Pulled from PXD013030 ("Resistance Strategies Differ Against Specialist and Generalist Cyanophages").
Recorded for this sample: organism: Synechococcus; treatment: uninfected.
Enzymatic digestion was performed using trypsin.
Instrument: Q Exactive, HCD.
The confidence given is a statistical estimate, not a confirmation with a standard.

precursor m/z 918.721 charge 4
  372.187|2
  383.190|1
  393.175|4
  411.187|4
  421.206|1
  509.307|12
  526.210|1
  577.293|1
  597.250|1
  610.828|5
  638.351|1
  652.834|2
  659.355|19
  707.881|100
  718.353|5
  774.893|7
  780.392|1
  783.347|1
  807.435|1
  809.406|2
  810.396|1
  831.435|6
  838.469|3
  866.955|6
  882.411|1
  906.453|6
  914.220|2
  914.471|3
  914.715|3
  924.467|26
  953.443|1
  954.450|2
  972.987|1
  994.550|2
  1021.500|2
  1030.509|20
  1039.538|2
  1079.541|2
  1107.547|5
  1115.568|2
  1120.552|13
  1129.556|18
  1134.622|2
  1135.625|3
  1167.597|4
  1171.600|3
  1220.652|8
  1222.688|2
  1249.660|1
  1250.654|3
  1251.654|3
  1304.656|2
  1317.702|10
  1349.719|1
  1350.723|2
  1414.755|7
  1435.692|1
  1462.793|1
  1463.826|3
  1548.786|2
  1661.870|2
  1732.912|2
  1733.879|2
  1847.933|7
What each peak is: internal PEGV at 383.19, internal PDPT at 411.19, internal PPPE at 421.21, y5 at 509.31, internal PPPEGV at 577.29, y12++ at 610.83, y6 at 638.35, b11++ at 652.83, y13++ at 659.36, y14++ at 707.88, b12++ at 718.35, b13++ at 774.89, b14++ at 831.44, y8 at 838.47, b15++ at 866.96, precursor-H2O++++ at 914.22, precursor-NH3++++ at 914.47, precursor-NH3++++ iso1 at 914.72, b16++ at 924.47, b17++ at 972.99, y10 at 994.55, b18-H2O++ at 1021.50, b18++ at 1030.51, b9 at 1039.54, b20-H2O++ at 1120.55, b20++ at 1129.56, b10 at 1167.60, y12 at 1220.65, b11 at 1304.66, y13 at 1317.70, y14 at 1414.76, b12 at 1435.69, b13 at 1548.79, b14 at 1661.87, b15 at 1732.91, b16 at 1847.93
Call: DSERPEIVLQHMLIADPDPTPPPEGVSLEPPAPK
Confidence: high, 99%
Runners-up: none found
PTMs: none
Molecular formula: C163H259N41O53S
Share of listed intensity explained: 84%
Stretches of unproven order: D1-L9, P19-T20, P23-E24, G25-V26, S27-L28, P30-K34